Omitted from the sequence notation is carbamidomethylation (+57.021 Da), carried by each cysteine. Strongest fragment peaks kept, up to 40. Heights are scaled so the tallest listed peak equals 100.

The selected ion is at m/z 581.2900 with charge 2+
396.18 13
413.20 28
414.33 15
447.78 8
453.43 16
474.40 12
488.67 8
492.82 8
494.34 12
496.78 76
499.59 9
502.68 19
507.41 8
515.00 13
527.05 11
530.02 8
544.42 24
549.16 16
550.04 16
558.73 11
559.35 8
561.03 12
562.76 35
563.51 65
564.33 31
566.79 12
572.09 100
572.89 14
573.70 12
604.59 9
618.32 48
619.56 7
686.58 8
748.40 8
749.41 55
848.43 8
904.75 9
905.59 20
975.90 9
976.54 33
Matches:
  GQAGVMGFPGPK[Oxidation] - confident, 99%
Monoisotopic mass: 1160.5648 Da | Share of listed intensity explained: 39% | Bonds covered: 6 of 11 | Observed mass: 1160.565 Da | Order taken from the database: G1-Q2, G7-F8, P9-K12
Fragment annotation: prec-18^2 572.09; y7 749.41; y6 618.32; y10 976.54; b5 413.20; y9 905.59; y9^2 453.43; b5-17 or y4-18 396.18; y8 848.43; b8 748.40

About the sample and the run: In terms of species, the sample is from Homo sapiens. Sample conditions: strain: BT474; material: isolated integrin-associated adhesion complexes. Instrument = LTQ FT. Fragment masses are of low resolution, good to about 0.5 m/z.